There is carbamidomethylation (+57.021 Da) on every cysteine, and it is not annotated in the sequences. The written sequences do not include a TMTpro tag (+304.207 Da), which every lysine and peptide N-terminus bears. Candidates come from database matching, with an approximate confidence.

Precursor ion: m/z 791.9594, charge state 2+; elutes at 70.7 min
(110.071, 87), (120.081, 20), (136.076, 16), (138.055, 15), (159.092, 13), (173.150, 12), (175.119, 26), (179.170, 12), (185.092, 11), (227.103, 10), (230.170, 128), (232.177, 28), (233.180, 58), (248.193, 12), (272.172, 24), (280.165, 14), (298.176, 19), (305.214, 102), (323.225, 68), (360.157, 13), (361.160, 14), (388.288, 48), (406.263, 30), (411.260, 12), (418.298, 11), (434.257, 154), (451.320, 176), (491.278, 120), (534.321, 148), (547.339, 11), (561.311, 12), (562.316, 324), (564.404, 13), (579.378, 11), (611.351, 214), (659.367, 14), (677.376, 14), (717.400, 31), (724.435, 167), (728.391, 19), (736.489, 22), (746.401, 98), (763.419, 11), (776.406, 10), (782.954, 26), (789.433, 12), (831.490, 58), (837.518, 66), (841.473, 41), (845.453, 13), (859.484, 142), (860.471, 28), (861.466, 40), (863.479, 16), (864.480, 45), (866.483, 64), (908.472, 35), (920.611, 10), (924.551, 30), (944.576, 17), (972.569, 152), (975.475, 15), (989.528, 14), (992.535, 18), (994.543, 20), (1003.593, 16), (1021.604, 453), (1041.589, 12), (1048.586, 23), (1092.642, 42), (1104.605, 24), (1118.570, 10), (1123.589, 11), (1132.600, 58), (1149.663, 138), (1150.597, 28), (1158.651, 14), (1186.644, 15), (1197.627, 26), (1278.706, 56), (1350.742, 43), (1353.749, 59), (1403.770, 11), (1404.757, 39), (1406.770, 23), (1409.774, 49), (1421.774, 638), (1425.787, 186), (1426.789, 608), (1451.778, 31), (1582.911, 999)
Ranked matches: {"EGAPSLLCK": 0.99}
Explained intensity: 57% | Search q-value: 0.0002 | From protein: Neurochondrin (Ncdn, O35095) | Residues: 484-492
Marked peaks: int PSL-H2O = 280.165; int PSL = 298.176; whole tag = 305.214; a1 = 406.263; int PSLL = 411.260; b1 = 434.257; y1 = 451.320; b2 = 491.278; a3 = 534.321; b3 = 562.316; y2 = 611.351; b4 = 659.367; y3 = 724.435; b5-H2O = 728.391; b5 = 746.401; parent-H2O 2+ = 782.954; a6 = 831.490; y4 = 837.518; b6-H2O = 841.473; b6 = 859.484; y5 = 924.551; a7 = 944.576; b7 = 972.569; y6-H2O = 1003.593; y6 = 1021.604; y7 = 1092.642; a8 = 1104.605; b8 = 1132.600; y8 = 1149.663; parent = 1582.911

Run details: The sample derives from Rattus norvegicus. Recorded for this sample: material: hippocampus; time: young adult (8 weeks old at start); tmt mix: ethanol gavage and water gavage rats; fraction: 7. Cleavage enzyme: trypsin. Instrument: Q Exactive HF.